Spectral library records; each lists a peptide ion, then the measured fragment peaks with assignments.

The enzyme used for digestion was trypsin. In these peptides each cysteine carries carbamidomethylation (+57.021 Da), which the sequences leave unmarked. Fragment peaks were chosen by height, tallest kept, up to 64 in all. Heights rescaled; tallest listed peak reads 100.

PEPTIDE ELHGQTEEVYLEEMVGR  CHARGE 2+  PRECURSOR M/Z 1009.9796
147.1131	7	?
173.1289	8	?
175.1194	17	y1
191.8815	5	?
195.0877	37	internal HG
201.1241	10	?
209.0757	5	?
215.1391	5	a2
217.1423	8	?
225.0988	9	?
232.1408	8	y2
259.1112	9	?
283.1760	6	?
306.1176	5	?
312.0486	37	?
330.0587	56	?
337.1894	6	?
362.1821	72	b3-H2O
380.1936	58	b3
389.3181	10	?
410.0280	8	?
419.2026	11	b4-H2O
428.0368	51	?
437.2192	8	b4
462.2488	31	y4
508.0034	31	?
610.6714	8	?
704.2855	8	?
720.3349	9	y6
780.8275	9	?
833.4264	25	y7
888.9228	10	y15++
974.4898	8	?
996.4839	38	y8
1095.5515	27	y9
1224.5789	30	y10
1225.6143	10	?
1239.8207	9	?
1353.6285	54	y11
1454.6907	99	y12
1565.7379	16	y13-NH3
1639.7876	82	y14
1640.7596	100	?
1694.4049	10	?
P(correct): 0.99